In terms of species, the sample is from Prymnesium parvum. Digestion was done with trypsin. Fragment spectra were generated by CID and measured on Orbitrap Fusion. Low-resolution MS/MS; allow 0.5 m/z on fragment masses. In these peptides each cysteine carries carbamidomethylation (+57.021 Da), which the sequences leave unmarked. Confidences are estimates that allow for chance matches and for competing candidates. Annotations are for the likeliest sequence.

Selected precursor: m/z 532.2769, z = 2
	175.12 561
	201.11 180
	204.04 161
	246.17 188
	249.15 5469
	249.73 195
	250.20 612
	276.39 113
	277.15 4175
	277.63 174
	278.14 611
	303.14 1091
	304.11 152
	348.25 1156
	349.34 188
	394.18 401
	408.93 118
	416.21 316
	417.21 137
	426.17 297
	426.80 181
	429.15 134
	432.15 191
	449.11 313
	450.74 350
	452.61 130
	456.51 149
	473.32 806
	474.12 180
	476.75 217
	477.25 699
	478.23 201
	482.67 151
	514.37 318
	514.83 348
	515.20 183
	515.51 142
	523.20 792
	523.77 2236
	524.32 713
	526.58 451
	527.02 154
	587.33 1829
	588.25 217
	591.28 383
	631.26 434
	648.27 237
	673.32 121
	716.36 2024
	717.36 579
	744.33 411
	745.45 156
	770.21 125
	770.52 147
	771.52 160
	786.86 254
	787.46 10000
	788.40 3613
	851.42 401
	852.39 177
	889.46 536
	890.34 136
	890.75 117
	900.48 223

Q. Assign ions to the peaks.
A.
* 175.12 = y1
* 249.15 = a2
* 277.15 = b2
* 303.14 = y2
* 348.25 = b3
* 394.18 = y7^2
* 416.21 = y3
* 450.74 = y8^2
* 473.32 = y4
* 477.25 = b4
* 478.23 = b4+i
* 587.33 = y5
* 588.25 = y5+i
* 591.28 = b5
* 631.26 = b6-NH3
* 648.27 = b6
* 716.36 = y6
* 717.36 = y6+i
* 744.33 = b7-NH3
* 745.45 = b7-NH3+i
* 787.46 = y7
* 788.40 = y7+i
* 889.46 = b8
* 890.34 = b8+i
* 900.48 = y8

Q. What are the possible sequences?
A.
1. YLAENGLQR	0.99

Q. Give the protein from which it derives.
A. dolichyl-diphosphooligosaccharide--protein glycotransferase (AB1Y20_002495, A0AB34JBU5), residues 59 to 67.

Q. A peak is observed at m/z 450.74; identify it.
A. Identity of m/z 450.74: y8^2 - the last 8 residues (LAENGLQR), charge 2+.

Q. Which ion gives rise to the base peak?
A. The annotation at m/z 787.46 is y7, which stands for the last 7 residues (AENGLQR), charge 1+.

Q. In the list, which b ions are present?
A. b2, b3, b4, b5, b6 and b8.